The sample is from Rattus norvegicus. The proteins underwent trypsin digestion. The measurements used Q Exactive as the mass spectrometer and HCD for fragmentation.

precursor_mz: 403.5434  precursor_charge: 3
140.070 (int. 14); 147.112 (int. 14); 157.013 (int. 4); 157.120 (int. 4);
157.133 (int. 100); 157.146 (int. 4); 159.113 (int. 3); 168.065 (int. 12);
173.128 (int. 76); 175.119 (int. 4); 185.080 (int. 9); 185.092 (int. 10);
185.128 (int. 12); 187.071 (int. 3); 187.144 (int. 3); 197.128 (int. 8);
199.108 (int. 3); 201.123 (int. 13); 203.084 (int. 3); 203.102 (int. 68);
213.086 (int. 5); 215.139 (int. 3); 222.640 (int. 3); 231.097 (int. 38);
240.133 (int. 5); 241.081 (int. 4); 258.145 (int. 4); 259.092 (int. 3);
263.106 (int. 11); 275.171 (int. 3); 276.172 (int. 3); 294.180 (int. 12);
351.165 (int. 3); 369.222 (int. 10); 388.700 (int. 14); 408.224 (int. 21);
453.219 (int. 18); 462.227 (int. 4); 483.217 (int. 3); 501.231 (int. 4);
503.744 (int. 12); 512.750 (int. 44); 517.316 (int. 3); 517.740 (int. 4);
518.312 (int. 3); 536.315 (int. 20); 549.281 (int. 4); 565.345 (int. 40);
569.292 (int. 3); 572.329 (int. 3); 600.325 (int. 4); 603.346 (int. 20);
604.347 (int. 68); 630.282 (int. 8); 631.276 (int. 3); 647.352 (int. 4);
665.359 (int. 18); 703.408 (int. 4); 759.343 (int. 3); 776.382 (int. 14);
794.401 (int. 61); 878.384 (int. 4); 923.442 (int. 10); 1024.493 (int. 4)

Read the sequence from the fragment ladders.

The neutral mass calculated from the precursor m/z 403.5434 and charge 3+ is 1207.608 Da.

y series | from C-terminus | start H2O + H+ (19.018):
y1 147.112: +128.094 = K
y2 294.180: +147.068 = F
y3 408.224: +114.044 = N
y4 536.315: +128.091 = K
y5 665.359: +129.044 = E
y6 794.401: +129.042 = E
y7 923.442: +129.041 = E
y8 1024.493: +101.051 = T
The last y ion falls 184.12 short of MH+, which corresponds to possibly A + L/I (order not shown)

That gives {184.12}TEEEKNFK; these steps do not settle the rest.

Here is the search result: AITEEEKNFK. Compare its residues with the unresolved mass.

184.12: AI, 184.121 by calculation
Whole peptide: calculated 1207.608 Da, measured 1207.608.

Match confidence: very strong
Explained peaks: y(1) = 147.112, a(2) = 157.133, b(2) = 185.128, internal IT-CO = 187.144, internal IT-H2O = 197.128, internal TE-CO = 203.102, internal TE-H2O = 213.086, internal IT = 215.139, internal TE = 231.097, internal EK-H2O = 240.133, internal EE-H2O = 241.081, internal EK = 258.145, internal EE = 259.092, y(2)-H2O = 276.172, y(2) = 294.180, y(6)-H2O(2+) = 388.700, y(3) = 408.224, y(7)-H2O(2+) = 453.219, y(7)(2+) = 462.227, internal EEKN = 501.231, y(8)-H2O(2+) = 503.744, y(8)(2+) = 512.750, y(4) = 536.315, y(9)(2+) = 569.292, y(5)-H2O = 647.352, y(5) = 665.359, y(6) = 794.401, y(7) = 923.442, y(8) = 1024.493